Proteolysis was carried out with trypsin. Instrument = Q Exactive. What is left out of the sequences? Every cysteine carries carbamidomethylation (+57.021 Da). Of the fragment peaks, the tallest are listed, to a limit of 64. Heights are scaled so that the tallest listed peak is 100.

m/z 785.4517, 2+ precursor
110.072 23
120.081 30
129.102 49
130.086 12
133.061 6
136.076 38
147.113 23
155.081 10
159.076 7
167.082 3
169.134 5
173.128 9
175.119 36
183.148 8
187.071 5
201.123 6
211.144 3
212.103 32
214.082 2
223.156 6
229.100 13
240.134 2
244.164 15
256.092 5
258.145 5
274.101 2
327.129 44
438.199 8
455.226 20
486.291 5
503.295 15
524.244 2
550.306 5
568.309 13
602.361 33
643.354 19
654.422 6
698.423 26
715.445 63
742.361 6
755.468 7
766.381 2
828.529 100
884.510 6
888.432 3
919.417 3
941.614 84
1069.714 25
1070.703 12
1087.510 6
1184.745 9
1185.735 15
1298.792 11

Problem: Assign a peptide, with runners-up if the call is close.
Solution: SSPNDKLLLVQSLR
Estimated probability: 0.99

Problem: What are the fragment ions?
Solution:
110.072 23 unassigned
120.081 30 unassigned
129.102 49 unassigned
130.086 12 unassigned
133.061 6 unassigned
136.076 38 unassigned
147.113 23 unassigned
155.081 10 unassigned
159.076 7 unassigned
167.082 3 unassigned
169.134 5 unassigned
173.128 9 internal SL-CO
175.119 36 y1
183.148 8 unassigned
187.071 5 unassigned
201.123 6 internal SL
211.144 3 unassigned
212.103 32 internal PN
214.082 2 unassigned
223.156 6 unassigned
229.100 13 unassigned
240.134 2 unassigned
244.164 15 unassigned
256.092 5 unassigned
258.145 5 unassigned
274.101 2 unassigned
327.129 44 internal PND
438.199 8 unassigned
455.226 20 internal PNDK
486.291 5 unassigned
503.295 15 y4
524.244 2 unassigned
550.306 5 unassigned
568.309 13 internal PNDKL
602.361 33 y5
643.354 19 unassigned
654.422 6 unassigned
698.423 26 y12++
715.445 63 y6
742.361 6 b7
755.468 7 unassigned
766.381 2 unassigned
828.529 100 y7
884.510 6 unassigned
888.432 3 unassigned
919.417 3 unassigned
941.614 84 y8
1069.714 25 y9
1070.703 12 unassigned
1087.510 6 unassigned
1184.745 9 y10
1185.735 15 unassigned
1298.792 11 y11